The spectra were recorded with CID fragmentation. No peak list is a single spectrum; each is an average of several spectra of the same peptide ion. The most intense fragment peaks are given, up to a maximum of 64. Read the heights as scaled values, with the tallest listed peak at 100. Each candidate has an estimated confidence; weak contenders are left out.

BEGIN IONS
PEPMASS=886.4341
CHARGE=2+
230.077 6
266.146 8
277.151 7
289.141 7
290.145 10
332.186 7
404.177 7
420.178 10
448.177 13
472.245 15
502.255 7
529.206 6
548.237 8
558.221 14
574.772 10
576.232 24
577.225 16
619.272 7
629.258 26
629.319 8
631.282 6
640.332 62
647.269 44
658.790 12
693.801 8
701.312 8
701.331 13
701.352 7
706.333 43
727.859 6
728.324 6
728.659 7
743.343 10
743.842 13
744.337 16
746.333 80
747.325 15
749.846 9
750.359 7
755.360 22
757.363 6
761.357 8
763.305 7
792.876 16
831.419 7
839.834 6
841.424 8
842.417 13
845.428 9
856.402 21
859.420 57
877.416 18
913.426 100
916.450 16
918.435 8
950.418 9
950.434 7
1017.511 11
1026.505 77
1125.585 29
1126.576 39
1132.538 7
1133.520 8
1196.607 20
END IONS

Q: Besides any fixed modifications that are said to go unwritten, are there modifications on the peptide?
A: Negative.

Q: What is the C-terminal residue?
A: Arginine (R).

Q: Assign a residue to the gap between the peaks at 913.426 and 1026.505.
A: The gap is 113.079, which matches leucine or isoleucine (L/I), residue mass 113.084.

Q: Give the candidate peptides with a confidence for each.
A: FGDGAGAAVIGTDPAPAER
Est. probability: 99%

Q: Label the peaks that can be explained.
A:
ion	m/z
int. GDG	230.08
int. PAP	266.15
a5	420.18
b5	448.18
y4	472.25
a7	548.24
b7-18	558.22
b7	576.23
a8	619.27
b8-18	629.26
y6	640.33
b8	647.27
b9-18	728.32
b9	746.33
b9 13C	747.33
y7	755.36
a10	831.42
y8	856.40
b10	859.42
precursor-18^2	877.42
y9	913.43
b11	916.45
y10	1026.51
y11	1125.59
y11 13C	1126.58
y12	1196.61